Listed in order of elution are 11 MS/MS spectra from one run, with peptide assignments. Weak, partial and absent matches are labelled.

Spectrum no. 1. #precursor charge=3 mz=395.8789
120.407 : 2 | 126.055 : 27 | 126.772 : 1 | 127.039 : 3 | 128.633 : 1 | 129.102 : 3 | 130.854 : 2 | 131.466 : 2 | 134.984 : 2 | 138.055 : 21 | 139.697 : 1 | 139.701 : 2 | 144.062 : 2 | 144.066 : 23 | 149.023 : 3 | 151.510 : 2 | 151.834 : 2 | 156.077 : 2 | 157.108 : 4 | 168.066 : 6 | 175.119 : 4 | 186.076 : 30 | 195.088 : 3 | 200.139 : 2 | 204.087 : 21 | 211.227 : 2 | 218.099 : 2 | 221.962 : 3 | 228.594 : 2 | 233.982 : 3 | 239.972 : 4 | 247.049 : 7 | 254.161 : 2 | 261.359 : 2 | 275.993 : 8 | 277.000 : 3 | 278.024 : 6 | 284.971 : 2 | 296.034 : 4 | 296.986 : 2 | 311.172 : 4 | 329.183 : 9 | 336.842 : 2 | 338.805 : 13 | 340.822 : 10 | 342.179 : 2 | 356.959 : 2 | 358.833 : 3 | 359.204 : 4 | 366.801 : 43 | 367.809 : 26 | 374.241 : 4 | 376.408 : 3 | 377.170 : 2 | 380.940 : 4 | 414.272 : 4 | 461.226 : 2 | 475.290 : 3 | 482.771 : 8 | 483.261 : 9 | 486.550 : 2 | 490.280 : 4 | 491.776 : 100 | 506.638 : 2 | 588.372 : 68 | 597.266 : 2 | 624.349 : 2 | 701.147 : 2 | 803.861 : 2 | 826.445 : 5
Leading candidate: RPPTTAPSR plus O-linked sugar of composition HexNAc1 (+203.079 Da), site not determined (0.90)
Peak identities:
138.055: HexNAc fragment oxonium
144.066: HexNAc fragment oxonium
157.108: y(1)-H2O
168.066: HexNAc-2H2O oxonium
175.119: y(1)
186.076: HexNAc-H2O oxonium
204.087: HexNAc oxonium
254.161: b(2)
342.179: y(3)-NH3
359.204: y(3)
491.776: Y0^2
624.349: b(6)
826.445: y(8)

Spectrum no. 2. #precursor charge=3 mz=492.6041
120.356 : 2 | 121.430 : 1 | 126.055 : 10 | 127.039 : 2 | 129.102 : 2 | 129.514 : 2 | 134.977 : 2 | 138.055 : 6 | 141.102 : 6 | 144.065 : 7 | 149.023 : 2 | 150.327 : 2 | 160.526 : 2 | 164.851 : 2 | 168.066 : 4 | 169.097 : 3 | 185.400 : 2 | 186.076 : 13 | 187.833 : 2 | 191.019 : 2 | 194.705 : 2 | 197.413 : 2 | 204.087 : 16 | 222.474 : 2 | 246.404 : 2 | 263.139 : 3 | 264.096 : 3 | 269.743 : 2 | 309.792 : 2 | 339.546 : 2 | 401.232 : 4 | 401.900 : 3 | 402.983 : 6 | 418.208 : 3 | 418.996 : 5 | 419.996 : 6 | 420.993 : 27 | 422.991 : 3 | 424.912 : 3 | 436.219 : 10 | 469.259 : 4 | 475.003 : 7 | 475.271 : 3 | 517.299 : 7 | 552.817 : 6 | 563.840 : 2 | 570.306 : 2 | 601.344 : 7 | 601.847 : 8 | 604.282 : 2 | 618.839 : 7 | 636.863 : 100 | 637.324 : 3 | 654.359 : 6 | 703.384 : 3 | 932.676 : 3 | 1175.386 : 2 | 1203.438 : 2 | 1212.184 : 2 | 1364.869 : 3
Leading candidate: no confident match

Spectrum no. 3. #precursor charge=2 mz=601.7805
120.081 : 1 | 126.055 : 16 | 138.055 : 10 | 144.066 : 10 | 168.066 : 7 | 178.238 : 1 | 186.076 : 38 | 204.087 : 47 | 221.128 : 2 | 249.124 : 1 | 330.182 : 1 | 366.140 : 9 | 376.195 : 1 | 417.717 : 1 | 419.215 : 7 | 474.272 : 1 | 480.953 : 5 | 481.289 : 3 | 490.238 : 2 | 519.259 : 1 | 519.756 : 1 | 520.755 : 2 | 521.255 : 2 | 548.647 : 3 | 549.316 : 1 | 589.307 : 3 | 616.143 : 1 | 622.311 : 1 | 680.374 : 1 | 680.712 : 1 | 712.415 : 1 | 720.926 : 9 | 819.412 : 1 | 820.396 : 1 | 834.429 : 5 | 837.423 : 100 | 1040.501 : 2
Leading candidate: FTVNSNR with O-linked sugar of composition HexNAc1Hex1 (+365.132 Da) (unlocalised) (0.90)
Peak identities:
120.081: imm. F
138.055: HexNAc fragment oxonium
144.066: HexNAc fragment oxonium
168.066: HexNAc-2H2O oxonium
186.076: HexNAc-H2O oxonium
204.087: HexNAc oxonium
221.128: a(2)
249.124: b(2)
330.182: b(3)-H2O
366.140: HexHexNAc oxonium
376.195: y(3)
419.215: Y0^2
490.238: y(4)
520.755: Y1^2
521.255: Y1^2 13C
589.307: y(5)
837.423: Y0
1040.501: Y1

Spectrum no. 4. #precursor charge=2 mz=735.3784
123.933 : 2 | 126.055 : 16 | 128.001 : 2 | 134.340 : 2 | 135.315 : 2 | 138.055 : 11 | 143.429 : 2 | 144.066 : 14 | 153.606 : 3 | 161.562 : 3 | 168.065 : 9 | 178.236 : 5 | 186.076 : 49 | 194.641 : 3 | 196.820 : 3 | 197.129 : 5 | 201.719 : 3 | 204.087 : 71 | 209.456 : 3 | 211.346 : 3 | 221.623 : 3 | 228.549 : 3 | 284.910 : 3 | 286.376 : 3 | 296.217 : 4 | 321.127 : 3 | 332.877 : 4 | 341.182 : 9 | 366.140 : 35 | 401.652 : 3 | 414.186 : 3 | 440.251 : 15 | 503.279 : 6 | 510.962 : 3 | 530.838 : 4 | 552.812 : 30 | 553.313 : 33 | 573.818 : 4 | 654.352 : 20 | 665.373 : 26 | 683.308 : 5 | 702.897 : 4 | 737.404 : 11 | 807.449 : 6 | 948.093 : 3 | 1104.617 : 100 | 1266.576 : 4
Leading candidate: VPT[+365.1322]AAPPAQPR (0.90)
Peak identities:
138.055: HexNAc fragment oxonium
144.066: HexNAc fragment oxonium
168.065: HexNAc-2H2O oxonium
186.076: HexNAc-H2O oxonium
197.129: b(2)
204.087: HexNAc oxonium
341.182: int. PTAA
366.140: HexHexNAc oxonium
440.251: b(5)
503.279: y(10)^2
552.812: Y0^2
553.313: Y0^2 13C
654.352: Y1^2
665.373: y(6)
807.449: y(8)
1104.617: Y0

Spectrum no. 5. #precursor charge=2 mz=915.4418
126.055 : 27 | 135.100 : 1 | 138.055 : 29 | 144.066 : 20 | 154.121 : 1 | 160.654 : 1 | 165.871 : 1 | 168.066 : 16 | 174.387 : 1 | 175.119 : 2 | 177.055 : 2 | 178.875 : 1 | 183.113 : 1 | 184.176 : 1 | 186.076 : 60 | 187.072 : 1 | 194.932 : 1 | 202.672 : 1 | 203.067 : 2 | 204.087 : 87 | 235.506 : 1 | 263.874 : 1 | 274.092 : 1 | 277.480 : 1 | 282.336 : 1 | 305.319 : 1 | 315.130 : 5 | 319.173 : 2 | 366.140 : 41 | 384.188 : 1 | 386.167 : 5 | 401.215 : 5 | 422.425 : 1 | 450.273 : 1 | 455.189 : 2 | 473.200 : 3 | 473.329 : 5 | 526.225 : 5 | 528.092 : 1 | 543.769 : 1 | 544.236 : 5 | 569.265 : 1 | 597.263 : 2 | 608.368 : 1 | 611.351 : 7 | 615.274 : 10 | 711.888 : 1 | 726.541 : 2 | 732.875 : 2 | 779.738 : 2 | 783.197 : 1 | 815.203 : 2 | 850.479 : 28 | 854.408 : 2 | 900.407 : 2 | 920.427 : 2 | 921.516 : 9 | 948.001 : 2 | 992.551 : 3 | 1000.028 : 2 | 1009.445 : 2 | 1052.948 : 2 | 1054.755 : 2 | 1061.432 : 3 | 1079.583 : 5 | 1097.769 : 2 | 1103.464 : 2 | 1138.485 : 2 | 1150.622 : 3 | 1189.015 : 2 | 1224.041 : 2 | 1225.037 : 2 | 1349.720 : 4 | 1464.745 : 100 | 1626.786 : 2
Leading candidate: DAQAS[+365.1322]AAPAAPLPER (0.90)
Peak identities:
138.055: HexNAc fragment oxonium
144.066: HexNAc fragment oxonium
168.066: HexNAc-2H2O oxonium
175.119: y(1)
186.076: HexNAc-H2O oxonium
187.072: b(2)
204.087: HexNAc oxonium
315.130: b(3)
366.140: HexHexNAc oxonium
384.188: y(3)-NH3
386.167: b(4)
401.215: y(3)
450.273: int. PAAPL
455.189: b(5)-H2O
473.200: b(5)
526.225: b(6)-H2O
544.236: b(6)
597.263: b(7)-H2O
611.351: y(5)
615.274: b(7)
732.875: Y0^2
850.479: y(8)
854.408: b(10)
921.516: y(9)
992.551: y(10)
1079.583: y(11)
1150.622: y(12)
1349.720: y(14)
1464.745: Y0

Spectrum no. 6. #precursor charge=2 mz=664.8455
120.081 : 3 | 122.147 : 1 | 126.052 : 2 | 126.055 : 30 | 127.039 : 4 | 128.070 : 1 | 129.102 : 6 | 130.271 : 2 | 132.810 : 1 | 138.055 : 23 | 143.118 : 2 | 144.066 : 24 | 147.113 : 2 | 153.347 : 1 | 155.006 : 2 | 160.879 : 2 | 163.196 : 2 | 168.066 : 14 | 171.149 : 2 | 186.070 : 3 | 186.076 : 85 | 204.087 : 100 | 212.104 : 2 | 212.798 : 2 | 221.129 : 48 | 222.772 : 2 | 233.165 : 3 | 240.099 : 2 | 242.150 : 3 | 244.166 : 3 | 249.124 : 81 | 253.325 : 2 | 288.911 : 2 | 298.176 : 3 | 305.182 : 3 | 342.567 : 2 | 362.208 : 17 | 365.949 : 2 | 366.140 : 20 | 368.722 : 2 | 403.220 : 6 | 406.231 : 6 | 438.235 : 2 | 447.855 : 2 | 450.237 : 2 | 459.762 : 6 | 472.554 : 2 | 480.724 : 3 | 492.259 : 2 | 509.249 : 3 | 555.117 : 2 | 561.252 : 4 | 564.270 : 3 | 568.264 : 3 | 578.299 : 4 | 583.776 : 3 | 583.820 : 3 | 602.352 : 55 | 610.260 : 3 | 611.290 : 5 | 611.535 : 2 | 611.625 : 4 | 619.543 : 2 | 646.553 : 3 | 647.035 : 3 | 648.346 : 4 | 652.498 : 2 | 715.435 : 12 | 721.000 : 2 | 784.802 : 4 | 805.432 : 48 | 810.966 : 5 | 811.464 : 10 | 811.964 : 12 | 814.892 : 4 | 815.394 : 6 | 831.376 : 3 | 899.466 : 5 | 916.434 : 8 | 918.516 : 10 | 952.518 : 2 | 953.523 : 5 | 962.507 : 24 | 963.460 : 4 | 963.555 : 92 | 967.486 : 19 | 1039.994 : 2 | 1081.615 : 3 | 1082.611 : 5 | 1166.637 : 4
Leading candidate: TFIPVTSAK with O-linked sugar of composition HexNAc1Hex1 (+365.132 Da) (unlocalised) (0.90)
Peak identities:
120.081: imm. F
129.102: y(1)-H2O
138.055: HexNAc fragment oxonium
144.066: HexNAc fragment oxonium
147.113: y(1)
168.066: HexNAc-2H2O oxonium
186.076: HexNAc-H2O oxonium
204.087: HexNAc oxonium
221.129: a(2)
249.124: b(2)
298.176: int. PVT
305.182: y(3)
362.208: b(3)
366.140: HexHexNAc oxonium
406.231: y(4)
583.820: Y1^2
602.352: y(6)
715.435: y(7)
963.555: Y0
1166.637: Y1

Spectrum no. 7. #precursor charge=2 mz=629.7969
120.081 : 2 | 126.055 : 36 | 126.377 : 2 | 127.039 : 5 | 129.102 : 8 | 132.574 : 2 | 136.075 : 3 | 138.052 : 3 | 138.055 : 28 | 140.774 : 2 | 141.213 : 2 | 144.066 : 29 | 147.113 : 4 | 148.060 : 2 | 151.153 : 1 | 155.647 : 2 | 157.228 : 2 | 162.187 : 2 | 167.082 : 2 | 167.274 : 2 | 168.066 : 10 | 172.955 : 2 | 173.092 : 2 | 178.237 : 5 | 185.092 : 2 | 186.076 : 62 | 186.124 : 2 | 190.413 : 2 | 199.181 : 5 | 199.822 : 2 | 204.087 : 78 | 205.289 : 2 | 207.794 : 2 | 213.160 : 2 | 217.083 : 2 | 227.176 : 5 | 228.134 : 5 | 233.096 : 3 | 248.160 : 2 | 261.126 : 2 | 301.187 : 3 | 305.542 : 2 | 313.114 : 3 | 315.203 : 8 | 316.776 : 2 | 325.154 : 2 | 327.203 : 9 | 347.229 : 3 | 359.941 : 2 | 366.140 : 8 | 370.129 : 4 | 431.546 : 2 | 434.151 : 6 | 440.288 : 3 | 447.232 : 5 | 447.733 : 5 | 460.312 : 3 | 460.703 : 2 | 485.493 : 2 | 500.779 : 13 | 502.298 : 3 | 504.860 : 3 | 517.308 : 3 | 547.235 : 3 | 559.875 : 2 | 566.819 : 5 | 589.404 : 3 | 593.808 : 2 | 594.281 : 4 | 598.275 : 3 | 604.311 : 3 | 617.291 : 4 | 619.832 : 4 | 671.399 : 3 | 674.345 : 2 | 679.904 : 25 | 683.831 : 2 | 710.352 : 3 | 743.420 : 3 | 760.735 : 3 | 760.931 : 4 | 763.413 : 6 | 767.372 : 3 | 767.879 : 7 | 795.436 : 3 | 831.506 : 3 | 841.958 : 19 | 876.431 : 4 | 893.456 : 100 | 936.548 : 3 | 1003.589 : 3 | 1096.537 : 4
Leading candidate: C[+57.0215]SWLVTK + O-linked sugar of composition HexNAc1Hex1 (+365.132 Da) (site open) (0.90)
Peak identities:
129.102: y(1)-H2O
138.055: HexNAc fragment oxonium
144.066: HexNAc fragment oxonium
147.113: y(1)
168.066: HexNAc-2H2O oxonium
186.076: HexNAc-H2O oxonium
204.087: HexNAc oxonium
213.160: int. LV
248.160: y(2)
347.229: y(3)
366.140: HexHexNAc oxonium
434.151: b(3)
447.232: Y0^2
447.733: Y0^2 13C
460.312: y(4)
547.235: b(4)
893.456: Y0
1096.537: Y1

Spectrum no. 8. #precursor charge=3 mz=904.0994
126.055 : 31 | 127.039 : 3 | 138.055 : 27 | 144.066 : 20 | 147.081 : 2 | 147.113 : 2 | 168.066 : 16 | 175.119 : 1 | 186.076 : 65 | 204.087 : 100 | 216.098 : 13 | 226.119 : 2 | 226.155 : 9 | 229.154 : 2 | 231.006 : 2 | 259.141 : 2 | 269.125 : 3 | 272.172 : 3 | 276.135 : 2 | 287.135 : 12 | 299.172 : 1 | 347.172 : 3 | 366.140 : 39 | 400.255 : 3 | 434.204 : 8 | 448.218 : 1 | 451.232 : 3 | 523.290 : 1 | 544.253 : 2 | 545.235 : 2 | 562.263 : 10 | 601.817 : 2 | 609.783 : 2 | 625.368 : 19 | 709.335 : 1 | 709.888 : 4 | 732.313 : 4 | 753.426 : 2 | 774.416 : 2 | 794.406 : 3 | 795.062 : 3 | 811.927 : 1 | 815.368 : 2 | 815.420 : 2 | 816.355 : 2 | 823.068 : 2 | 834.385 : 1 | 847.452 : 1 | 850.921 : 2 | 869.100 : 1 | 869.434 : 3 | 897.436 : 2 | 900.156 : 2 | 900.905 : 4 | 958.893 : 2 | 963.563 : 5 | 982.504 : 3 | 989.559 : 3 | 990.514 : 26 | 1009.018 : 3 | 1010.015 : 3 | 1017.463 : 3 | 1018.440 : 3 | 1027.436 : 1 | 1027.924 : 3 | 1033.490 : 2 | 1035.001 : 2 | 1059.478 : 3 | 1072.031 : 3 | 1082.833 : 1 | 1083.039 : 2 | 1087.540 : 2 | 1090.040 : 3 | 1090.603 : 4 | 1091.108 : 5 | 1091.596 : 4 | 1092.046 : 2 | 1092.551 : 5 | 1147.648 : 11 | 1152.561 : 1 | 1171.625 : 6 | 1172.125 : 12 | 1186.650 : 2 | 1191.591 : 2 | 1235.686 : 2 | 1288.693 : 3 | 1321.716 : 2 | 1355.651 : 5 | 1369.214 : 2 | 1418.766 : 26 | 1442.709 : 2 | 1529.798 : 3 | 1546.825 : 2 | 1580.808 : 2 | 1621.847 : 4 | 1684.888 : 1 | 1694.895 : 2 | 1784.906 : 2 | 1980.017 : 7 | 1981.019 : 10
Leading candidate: NTAFQPSSPSPLQPQGPVK + O-linked sugar of composition HexNAc2Hex2 (+730.264 Da) (site open) (0.90)
Peak identities:
138.055: HexNAc fragment oxonium
144.066: HexNAc fragment oxonium
147.113: y(1)
168.066: HexNAc-2H2O oxonium
186.076: HexNAc-H2O oxonium
204.087: HexNAc oxonium
216.098: b(2)
226.119: int. QP
229.154: y(2)-NH3
259.141: a(3)
269.125: b(3)-H2O
276.135: int. FQ
287.135: b(3)
347.172: int. AFQ
366.140: HexHexNAc oxonium
400.255: y(4)
434.204: b(4)
448.218: int. TAFQ
523.290: int. PSPLQ
544.253: b(5)-H2O
545.235: b(5)-NH3
562.263: b(5)
625.368: y(6)
709.888: y(14)^2
753.426: y(7)
815.368: b(8)-H2O
816.355: b(8)-NH3
847.452: y(16)^2
963.563: y(9)
990.514: Y0^2
1017.463: b(10)
1092.046: Y1^2
1092.551: Y1^2 13C
1147.648: y(11)
1321.716: y(13)
1355.651: b(13)
1418.766: y(14)
1529.798: y(15)-NH3
1546.825: y(15)
1980.017: Y0
1981.019: Y0 13C

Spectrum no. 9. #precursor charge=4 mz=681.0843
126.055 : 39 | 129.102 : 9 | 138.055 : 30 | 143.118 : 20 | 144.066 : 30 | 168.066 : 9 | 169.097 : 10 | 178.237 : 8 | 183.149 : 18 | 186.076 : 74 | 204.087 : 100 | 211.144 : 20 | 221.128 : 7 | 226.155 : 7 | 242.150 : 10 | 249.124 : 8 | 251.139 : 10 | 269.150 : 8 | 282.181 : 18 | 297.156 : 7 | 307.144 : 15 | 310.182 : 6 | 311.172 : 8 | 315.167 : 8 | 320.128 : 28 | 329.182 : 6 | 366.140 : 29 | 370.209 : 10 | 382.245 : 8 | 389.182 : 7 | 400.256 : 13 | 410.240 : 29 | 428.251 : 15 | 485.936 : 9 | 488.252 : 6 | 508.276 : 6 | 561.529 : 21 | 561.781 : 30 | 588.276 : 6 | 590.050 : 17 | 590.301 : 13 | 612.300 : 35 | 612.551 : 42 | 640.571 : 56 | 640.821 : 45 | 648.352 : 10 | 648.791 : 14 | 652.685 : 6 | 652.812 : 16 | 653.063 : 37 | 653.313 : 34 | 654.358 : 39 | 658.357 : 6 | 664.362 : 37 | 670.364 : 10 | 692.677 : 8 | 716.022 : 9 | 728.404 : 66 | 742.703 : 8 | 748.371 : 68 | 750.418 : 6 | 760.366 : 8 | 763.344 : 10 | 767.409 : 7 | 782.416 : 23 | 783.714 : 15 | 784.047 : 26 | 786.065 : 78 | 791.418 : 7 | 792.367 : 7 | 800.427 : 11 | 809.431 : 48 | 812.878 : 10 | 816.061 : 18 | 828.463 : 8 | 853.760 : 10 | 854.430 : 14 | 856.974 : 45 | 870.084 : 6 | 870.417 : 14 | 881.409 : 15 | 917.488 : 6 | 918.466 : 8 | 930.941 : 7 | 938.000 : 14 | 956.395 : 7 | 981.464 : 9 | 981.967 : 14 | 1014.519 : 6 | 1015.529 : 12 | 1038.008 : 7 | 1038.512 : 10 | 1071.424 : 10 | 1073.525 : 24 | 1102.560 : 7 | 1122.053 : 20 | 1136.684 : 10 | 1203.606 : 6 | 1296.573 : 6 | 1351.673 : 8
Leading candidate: LPALTVHVTQPKDGGFC[+57.0215]EVC[+57.0215]K with O-linked sugar of composition HexNAc1Hex1 (+365.132 Da) (unlocalised) (0.90)
Peak identities:
129.102: y(1)-H2O
138.055: HexNAc fragment oxonium
144.066: HexNAc fragment oxonium
168.066: HexNAc-2H2O oxonium
183.149: a(2)
186.076: HexNAc-H2O oxonium
204.087: HexNAc oxonium
211.144: b(2)
282.181: b(3)
307.144: y(2)
311.172: int. VTQ-H2O
329.182: int. VTQ
366.140: HexHexNAc oxonium
389.182: y(3)-NH3
561.529: y(20)^4
561.781: y(20)^4 13C
640.571: Y1^4
640.821: Y1^4 13C
648.791: y(11)^2
716.022: y(19)^3
748.371: y(20)^3
763.344: y(13)^2
786.065: Y0^3
812.878: y(14)^2
853.760: Y1^3
881.409: y(15)^2
930.941: y(16)^2
956.395: y(8)
981.464: y(17)^2
981.967: y(17)^2 13C
1038.008: y(18)^2
1038.512: y(18)^2 13C
1071.424: y(9)
1073.525: y(19)^2
1122.053: y(20)^2
1296.573: y(11)

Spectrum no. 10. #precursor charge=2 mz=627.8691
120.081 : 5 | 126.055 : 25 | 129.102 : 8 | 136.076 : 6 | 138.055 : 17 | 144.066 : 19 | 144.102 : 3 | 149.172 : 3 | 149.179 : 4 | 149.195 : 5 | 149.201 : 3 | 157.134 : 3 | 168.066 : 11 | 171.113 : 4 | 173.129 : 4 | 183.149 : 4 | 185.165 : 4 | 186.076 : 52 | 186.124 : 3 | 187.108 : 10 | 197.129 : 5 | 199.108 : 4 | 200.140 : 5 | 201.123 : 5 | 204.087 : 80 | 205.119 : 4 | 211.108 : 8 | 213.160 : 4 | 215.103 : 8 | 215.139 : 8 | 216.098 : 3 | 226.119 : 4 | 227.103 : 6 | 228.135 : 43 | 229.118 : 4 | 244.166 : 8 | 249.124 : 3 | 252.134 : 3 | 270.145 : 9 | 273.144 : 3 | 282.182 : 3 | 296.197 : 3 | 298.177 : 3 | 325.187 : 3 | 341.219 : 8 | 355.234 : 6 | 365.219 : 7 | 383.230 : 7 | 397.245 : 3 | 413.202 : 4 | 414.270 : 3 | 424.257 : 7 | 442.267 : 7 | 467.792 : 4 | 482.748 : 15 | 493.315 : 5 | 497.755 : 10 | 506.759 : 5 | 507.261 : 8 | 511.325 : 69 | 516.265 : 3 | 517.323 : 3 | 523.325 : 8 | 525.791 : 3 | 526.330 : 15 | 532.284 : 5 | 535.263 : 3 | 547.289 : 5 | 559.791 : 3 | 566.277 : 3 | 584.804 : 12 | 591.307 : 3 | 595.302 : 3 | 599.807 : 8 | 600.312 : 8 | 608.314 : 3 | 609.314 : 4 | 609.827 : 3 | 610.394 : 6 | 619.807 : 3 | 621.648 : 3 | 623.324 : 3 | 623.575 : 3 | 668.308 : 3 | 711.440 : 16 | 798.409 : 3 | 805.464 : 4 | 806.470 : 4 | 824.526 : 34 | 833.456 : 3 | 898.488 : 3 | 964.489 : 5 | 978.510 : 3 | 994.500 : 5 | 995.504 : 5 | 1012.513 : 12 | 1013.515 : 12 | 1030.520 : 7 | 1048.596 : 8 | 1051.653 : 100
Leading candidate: VQLT[+203.0794]VPPGIK (0.90)
Peak identities:
129.102: y(1)-H2O
138.055: HexNAc fragment oxonium
144.066: HexNAc fragment oxonium
168.066: HexNAc-2H2O oxonium
171.113: int. GI
173.129: int. TV-CO
186.076: HexNAc-H2O oxonium
197.129: int. VP
200.140: a(2)
201.123: int. TV
204.087: HexNAc oxonium
211.108: b(2)-NH3
215.139: int. LT
228.135: b(2)
252.134: int. PPG
298.177: int. TVP
341.219: b(3)
365.219: int. PPGI
397.245: y(4)-NH3
414.270: y(4)
424.257: b(4)-H2O
442.267: b(4)
467.792: y(9)-H2O^2
511.325: y(5)
523.325: b(5)-H2O
526.330: Y0^2
610.394: y(6)
711.440: y(7)
824.526: y(8)
1051.653: Y0

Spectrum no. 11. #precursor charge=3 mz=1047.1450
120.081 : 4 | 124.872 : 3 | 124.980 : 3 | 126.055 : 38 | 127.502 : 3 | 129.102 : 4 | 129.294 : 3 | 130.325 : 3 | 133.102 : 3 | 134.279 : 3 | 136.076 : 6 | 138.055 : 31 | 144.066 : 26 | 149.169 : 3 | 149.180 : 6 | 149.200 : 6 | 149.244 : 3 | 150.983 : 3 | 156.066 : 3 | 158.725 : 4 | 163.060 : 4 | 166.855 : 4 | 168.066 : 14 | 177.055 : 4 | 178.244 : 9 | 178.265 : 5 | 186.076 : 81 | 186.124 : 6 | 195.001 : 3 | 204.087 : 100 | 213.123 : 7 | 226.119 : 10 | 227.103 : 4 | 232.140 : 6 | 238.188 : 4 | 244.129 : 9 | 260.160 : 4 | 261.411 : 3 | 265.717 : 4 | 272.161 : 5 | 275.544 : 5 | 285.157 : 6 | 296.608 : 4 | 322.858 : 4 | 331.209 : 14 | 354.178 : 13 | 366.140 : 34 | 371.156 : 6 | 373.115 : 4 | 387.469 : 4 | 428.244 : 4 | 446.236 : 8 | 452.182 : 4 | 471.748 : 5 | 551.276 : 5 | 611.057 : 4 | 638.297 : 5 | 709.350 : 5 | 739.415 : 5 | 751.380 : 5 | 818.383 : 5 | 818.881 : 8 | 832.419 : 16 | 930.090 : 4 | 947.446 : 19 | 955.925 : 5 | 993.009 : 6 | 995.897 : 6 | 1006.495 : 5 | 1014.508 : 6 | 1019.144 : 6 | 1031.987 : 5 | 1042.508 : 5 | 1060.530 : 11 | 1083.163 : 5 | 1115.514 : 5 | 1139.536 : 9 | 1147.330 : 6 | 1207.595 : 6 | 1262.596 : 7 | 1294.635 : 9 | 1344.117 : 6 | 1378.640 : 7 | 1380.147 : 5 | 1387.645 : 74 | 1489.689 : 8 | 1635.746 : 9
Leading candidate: no peptide assigned

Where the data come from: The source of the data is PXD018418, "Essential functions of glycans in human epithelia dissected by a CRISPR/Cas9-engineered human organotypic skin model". Origin (species): Homo sapiens. Experimental condition: run type: fraction series; strain: N/TERT-1 keratinocytes; material: cells; medium: Keratinocyte Serum-free Medium; extract: Jacalin LWAC O-GalNAc glycopeptide enrichment after neuraminidase; fraction: high pH fraction 3. Protease used: trypsin. The experiment used Orbitrap Fusion Lumos as its mass spectrometer.